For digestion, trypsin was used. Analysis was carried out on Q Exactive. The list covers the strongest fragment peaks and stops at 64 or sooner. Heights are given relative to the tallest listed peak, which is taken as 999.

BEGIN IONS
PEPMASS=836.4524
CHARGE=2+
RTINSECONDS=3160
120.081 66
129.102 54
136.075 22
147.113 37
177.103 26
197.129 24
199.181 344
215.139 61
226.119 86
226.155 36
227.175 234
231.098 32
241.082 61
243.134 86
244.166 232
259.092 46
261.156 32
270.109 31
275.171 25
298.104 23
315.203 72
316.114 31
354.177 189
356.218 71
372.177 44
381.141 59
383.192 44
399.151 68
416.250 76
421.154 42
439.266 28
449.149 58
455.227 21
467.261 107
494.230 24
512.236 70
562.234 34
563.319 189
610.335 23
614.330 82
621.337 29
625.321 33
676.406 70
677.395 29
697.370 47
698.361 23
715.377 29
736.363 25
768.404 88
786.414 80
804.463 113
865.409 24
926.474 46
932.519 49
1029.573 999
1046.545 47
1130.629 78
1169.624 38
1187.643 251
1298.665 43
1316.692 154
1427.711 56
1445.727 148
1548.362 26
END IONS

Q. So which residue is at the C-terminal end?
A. It is lysine (K).

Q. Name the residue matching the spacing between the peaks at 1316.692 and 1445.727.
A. It works out to 129.035, which fits glutamate (E) (residue mass 129.043).

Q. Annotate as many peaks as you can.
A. 120.081 (immonium F) | 129.102 (y1-18) | 147.113 (y1) | 199.181 (a2) | 215.139 (int LE-28) | 226.119 (int PQ) | 226.155 (y2-18) | 227.175 (b2) | 231.098 (int EE-28) | 241.082 (int EE-18) | 243.134 (int LE) | 244.166 (y2) | 259.092 (int EE) | 298.104 (int EEG-18) | 315.203 (y3) | 316.114 (int EEG) | 354.177 (int PQQ) | 356.218 (b3) | 372.177 (int LEE) | 416.250 (y4) | 455.227 (int TPQQ) | 467.261 (int PQQI) | 563.319 (y5) | 614.330 (int PQQIF) | 625.321 (b6-18) | 676.406 (y6) | 715.377 (int PQQIFT) | 804.463 (y7) | 932.519 (y8) | 1029.573 (y9) | 1130.629 (y10) | 1169.624 (y11-18) | 1187.643 (y11) | 1298.665 (y12-18) | 1316.692 (y12) | 1427.711 (y13-18) | 1445.727 (y13)

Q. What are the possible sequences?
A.
1. ILEEGTPQQIFTAPK (high)

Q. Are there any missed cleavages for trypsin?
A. It has none.

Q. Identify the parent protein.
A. Putative transporter subunit: ATP-binding component of ABC superfamily transporter (yecC, A0A0B7H1G0, Treponema phagedenis), residues 218 to 232.

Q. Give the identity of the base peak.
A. The identity of the m/z 1029.573 peak is y9: the last 9 residues (PQQIFTAPK), charge 1+.